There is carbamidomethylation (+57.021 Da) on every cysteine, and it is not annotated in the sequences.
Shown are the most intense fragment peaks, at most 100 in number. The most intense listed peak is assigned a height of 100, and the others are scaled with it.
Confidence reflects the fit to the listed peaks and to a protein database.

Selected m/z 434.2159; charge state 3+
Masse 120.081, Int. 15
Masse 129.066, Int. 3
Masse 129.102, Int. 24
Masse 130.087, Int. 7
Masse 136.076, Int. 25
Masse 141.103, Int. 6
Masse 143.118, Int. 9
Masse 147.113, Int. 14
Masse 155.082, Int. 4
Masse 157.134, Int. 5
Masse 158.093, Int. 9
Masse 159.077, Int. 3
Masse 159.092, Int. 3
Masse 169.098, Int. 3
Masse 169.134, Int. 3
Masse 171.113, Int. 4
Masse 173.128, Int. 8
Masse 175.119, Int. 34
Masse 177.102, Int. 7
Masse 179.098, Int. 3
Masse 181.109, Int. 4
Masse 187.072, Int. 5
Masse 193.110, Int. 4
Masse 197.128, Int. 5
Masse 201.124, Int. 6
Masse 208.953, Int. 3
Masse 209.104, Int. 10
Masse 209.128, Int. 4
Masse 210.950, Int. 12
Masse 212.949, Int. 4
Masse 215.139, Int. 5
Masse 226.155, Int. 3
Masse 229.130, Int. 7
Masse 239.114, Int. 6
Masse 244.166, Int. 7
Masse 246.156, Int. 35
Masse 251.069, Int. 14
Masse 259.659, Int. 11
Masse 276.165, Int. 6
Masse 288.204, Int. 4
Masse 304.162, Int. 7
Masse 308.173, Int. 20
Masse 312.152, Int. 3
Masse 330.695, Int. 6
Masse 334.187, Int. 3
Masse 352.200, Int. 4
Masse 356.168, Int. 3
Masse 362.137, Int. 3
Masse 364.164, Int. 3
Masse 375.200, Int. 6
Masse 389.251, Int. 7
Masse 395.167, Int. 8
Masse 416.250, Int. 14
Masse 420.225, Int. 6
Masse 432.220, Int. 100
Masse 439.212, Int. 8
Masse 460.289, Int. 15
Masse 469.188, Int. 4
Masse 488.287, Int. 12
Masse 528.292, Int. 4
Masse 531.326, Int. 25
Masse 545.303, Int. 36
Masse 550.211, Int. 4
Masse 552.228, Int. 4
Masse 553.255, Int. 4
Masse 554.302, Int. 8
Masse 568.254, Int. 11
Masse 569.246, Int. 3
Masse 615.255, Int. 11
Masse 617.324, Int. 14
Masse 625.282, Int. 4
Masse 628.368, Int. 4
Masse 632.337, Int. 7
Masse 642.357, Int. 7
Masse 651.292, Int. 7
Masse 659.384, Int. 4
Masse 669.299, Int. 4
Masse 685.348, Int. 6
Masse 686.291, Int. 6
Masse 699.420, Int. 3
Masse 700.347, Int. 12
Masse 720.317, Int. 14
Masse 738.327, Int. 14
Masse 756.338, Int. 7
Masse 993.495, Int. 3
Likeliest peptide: VAHMETSLGQ(deam)AR
Posterior probability: 99%
Chemical formula: C53H89N17O19S
Calculated mass: 1299.6241 Da
Cleavages seen: 10 of 11
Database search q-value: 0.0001
Precursor neutral mass: 1299.626 Da
Order taken from the database: V1-A2
Labelled peaks:
143.118 a2
158.093 y1-NH3
171.113 b2
175.119 y1
229.130 y2-NH3
246.156 y2
308.173 b3
362.137 int(MET)
375.200 y3
432.220 y4
439.212 b4
469.188 int(AHME)
545.303 y5
568.254 b5
632.337 y6
651.292 b6-H2O
669.299 b6
738.327 b7-H2O
756.338 b7

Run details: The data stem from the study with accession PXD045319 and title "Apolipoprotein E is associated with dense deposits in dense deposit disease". Organism: Homo sapiens. Sample conditions: material: laser-microdissected glomeruli (FFPE kidney biopsy). Peptides were produced with trypsin as the protease.